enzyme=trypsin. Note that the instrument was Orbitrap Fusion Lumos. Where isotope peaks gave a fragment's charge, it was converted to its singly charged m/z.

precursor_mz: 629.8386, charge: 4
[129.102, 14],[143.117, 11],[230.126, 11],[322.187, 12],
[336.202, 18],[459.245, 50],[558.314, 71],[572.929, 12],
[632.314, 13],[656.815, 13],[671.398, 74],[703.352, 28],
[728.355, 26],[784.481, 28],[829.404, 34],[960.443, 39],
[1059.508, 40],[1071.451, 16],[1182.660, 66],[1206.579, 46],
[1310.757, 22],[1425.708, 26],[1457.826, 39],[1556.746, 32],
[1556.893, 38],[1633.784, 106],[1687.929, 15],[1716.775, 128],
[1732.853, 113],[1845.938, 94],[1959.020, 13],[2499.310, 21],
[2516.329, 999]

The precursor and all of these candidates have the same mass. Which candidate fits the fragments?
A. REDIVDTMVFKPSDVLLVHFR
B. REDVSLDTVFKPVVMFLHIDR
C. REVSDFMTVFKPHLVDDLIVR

Option A.

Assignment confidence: secure
Peak identities:
y3++ 230.126
y2 322.187
y5++ 336.202
y3 459.245
y4 558.314
y5 671.398
b6 728.355
y6 784.481
b7 829.404
b8 960.443
b9 1059.508
y10 1182.660
b10 1206.579
y11 1310.757
y12 1457.826
y13 1556.893
b14 1633.784
y14 1687.929
b15 1732.853
b16 1845.938
b17 1959.020
parent 2516.329